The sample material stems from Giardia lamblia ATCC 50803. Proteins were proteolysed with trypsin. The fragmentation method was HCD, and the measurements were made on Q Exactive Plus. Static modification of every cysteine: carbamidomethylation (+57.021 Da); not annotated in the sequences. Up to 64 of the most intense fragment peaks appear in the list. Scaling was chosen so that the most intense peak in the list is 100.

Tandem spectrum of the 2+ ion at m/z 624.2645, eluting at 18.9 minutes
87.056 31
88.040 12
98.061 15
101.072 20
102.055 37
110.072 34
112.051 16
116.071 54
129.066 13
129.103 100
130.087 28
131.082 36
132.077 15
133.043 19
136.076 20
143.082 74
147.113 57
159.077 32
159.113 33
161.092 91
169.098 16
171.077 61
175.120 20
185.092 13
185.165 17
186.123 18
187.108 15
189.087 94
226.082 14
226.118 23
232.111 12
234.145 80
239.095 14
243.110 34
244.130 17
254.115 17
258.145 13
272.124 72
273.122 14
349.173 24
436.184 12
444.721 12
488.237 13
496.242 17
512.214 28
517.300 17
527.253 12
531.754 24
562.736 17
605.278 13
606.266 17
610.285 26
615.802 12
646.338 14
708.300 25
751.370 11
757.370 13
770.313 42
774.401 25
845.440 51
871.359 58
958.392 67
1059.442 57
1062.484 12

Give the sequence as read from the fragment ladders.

For the precursor at m/z 624.2645 in charge state 2+, the neutral mass is 1246.514 Da.

Take water plus a proton (19.018) as the start and read the y series from the C-terminus:
y1 147.113: +128.095 = K
y2 234.145: +87.032 = S
y3 349.173: +115.028 = D
y4 496.242: +147.069 = F
y5 610.285: +114.043 = N
y6 770.313: +160.028 = C(+57.02)
y7 871.359: +101.046 = T
y8 958.392: +87.033 = S
y9 1059.442: +101.050 = T
Intact peptide (MH+) less the final y ion: 188.08 = a mass that would fit G + M, or S + T

So far the sequence reads <188.08>TSTCNFDSK, with masses in place of the unread parts.

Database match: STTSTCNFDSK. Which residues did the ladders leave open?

ST accounts for the 188.08 gap (calc. 188.080).
Whole peptide: calculated 1246.514 Da, measured 1246.514.

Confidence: almost certain, 99%
Ions assigned: 147.113 -> y1 | 234.145 -> y2 | 349.173 -> y3 | 496.242 -> y4 | 610.285 -> y5 | 770.313 -> y6 | 871.359 -> y7 | 436.184 -> y7 2+ | 958.392 -> y8 | 1059.442 -> y9 | 189.087 -> b2 | 129.103 -> y1-H2O | 130.087 -> y1-NH3 | 171.077 -> b2-H2O | 272.124 -> b3-H2O | 161.092 -> a2 | 87.056 -> imm(N) | 88.040 -> imm(D) | 133.043 -> imm(C(cam))